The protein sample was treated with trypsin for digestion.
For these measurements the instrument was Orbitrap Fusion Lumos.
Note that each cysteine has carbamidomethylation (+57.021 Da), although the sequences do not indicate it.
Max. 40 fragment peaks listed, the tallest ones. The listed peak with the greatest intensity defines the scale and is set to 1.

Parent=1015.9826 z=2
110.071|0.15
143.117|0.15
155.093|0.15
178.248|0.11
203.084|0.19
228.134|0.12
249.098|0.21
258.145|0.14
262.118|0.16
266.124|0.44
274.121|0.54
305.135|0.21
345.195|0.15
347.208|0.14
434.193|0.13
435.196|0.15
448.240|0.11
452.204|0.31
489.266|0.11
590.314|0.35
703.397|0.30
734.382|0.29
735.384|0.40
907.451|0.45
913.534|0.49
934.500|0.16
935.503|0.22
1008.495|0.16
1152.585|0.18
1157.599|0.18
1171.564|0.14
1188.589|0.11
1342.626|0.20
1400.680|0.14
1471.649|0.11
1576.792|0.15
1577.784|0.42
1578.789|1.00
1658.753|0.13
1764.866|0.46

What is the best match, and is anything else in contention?
- MAAVEENEDEPIITDVQK, 0.99

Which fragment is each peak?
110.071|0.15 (?)
143.117|0.15 (?)
155.093|0.15 (?)
178.248|0.11 (?)
203.084|0.19 (b2)
228.134|0.12 (?)
249.098|0.21 (?)
258.145|0.14 (y2-NH3)
262.118|0.16 (?)
266.124|0.44 (?)
274.121|0.54 (b3)
305.135|0.21 (?)
345.195|0.15 (?)
347.208|0.14 (?)
434.193|0.13 (?)
435.196|0.15 (?)
448.240|0.11 (?)
452.204|0.31 (?)
489.266|0.11 (y4)
590.314|0.35 (y5)
703.397|0.30 (y6)
734.382|0.29 (?)
735.384|0.40 (?)
907.451|0.45 (?)
913.534|0.49 (y8)
934.500|0.16 (?)
935.503|0.22 (?)
1008.495|0.16 (?)
1152.585|0.18 (?)
1157.599|0.18 (y10)
1171.564|0.14 (?)
1188.589|0.11 (?)
1342.626|0.20 (?)
1400.680|0.14 (y12)
1471.649|0.11 (?)
1576.792|0.15 (?)
1577.784|0.42 (?)
1578.789|1.00 (?)
1658.753|0.13 (?)
1764.866|0.46 (?)